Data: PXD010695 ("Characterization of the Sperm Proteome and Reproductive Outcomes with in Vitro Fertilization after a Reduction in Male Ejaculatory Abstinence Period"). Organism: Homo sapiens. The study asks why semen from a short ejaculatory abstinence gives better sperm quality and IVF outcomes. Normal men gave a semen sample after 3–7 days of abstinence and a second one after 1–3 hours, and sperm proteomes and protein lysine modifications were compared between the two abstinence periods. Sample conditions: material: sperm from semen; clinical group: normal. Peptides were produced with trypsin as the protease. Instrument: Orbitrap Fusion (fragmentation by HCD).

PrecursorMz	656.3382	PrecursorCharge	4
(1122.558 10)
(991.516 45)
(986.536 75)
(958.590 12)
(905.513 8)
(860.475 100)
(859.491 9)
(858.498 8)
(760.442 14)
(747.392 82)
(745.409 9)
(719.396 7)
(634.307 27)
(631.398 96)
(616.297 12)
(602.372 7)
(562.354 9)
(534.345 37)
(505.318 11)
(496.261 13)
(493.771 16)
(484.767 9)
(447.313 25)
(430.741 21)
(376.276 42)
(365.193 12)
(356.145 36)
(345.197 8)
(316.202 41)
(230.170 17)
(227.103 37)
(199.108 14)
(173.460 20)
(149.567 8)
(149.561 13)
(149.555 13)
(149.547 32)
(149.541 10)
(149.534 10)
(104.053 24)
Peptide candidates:
#1 (tmt)-N(deam)GMTLLMMGSADALPEEPSAK(tmt) - 98%
PTMs: a TMT 6/10/11-plex tag on the N-terminus, deamidation on N1 and a TMT 6/10/11-plex tag on K21
Theoretical neutral mass: 2621.3156 Da
Precursor mass error: +3.1 ppm
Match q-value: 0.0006
Species: Homo sapiens
Neutral mass: 2621.324 Da
Stretches of unproven order: G2-T4, G9-L14, P15-E16
Peak identities:
y1: 376.276
y2: 447.313
y3: 534.345
y4: 631.398
y4(2+): 316.202
y5: 760.442
y7: 986.536
y7(2+): 493.771
b1: 345.197
b4: 634.307
b5: 747.392
b6: 860.475
b7: 991.516
b8: 1122.558
y7-H2O(2+): 484.767
b4-H2O: 616.297
a5: 719.396
int PE-CO: 199.108
int PE: 227.103
int PEE: 356.145
M immonium: 104.053
tag ion: 230.170